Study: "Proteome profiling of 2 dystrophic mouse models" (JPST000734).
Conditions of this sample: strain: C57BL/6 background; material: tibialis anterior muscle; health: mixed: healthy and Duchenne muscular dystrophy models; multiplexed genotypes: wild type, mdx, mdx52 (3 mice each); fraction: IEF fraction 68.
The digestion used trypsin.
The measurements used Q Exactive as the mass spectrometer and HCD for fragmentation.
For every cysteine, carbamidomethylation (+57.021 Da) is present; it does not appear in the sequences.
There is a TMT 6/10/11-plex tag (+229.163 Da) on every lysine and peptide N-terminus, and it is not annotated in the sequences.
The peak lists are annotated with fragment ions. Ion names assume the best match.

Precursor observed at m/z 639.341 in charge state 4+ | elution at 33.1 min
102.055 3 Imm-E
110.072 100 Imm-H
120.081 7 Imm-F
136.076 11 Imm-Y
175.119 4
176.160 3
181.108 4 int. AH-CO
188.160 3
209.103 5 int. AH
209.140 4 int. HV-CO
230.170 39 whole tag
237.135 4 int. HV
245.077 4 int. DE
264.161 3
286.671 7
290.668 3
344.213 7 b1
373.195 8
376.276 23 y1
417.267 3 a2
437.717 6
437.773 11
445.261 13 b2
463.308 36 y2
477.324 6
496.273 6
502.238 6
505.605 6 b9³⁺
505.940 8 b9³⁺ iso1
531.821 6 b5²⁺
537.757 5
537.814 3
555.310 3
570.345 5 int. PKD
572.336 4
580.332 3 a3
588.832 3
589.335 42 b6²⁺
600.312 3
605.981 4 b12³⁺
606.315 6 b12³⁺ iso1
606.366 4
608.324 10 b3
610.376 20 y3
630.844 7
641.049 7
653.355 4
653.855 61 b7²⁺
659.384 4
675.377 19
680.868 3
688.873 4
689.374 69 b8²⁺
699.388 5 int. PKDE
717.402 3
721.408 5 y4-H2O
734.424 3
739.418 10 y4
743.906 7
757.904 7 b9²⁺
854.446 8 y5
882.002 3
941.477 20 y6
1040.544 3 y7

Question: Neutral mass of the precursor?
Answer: 2553.335 Da; that is (m/z − 1.00728) times 4.

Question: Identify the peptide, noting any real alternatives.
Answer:
- NTYPKDEAHVSDEFSK, probability 99%